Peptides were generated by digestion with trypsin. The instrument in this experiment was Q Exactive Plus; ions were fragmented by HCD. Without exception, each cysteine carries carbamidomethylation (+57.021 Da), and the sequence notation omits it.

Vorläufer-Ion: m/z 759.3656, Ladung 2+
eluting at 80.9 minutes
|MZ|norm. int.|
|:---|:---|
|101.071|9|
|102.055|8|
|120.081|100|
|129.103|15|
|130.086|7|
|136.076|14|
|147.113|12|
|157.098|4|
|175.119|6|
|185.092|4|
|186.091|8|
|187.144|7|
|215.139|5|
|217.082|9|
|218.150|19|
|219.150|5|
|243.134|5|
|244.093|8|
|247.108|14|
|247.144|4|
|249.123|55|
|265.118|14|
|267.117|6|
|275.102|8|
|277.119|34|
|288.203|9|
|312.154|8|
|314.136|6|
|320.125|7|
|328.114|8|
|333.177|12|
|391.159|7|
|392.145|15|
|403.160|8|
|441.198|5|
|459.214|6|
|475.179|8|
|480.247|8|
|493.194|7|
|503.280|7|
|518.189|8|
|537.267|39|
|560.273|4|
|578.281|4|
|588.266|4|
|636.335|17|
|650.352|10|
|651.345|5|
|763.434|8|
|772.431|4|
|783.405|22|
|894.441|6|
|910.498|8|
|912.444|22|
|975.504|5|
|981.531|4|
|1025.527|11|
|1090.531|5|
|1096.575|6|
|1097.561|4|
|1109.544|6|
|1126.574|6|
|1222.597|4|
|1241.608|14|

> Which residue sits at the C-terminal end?
Lysine, K.

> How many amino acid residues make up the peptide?
13 residues long.

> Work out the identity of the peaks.
147.113 [y1+] | 218.150 [y2+] | 333.177 [y3+] | 480.247 [y4+] | 537.267 [y5+] | 636.335 [y6+] | 783.405 [y7+] | 912.444 [y8+] | 1025.527 [y9+] | 1126.574 [y10+] | 1241.608 [y11+] | 277.119 [b2+] | 392.145 [b3+] | 493.194 [b4+] | 129.103 [y1-H2O+] | 130.086 [y1-NH3+] | 894.441 [y8-H2O+] | 1109.544 [y10-NH3+] | 475.179 [b4-H2O+] | 588.266 [b5-H2O+] | 249.123 [a2+] | 157.098 [internal-VG] | 187.144 [internal-TL-CO] | 215.139 [internal-TL] | 217.082 [internal-DT] | 219.150 [internal-FV-CO] | 243.134 [internal-LE] | 247.144 [internal-FV] | 320.125 [internal-GFD] | 391.159 [internal-GFDA] | 102.055 [immonium E] | 120.081 [immonium F]

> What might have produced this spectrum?
FEDTLEFVGFDAK
Conf.: 99%
Other possibilities: nothing close

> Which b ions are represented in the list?
b2, b3 and b4.

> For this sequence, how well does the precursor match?
m/z (calc) = 759.3616; error = +5.3 ppm.

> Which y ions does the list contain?
y1, y2, y3, y4, y5, y6, y7, y8, y9, y10 and y11.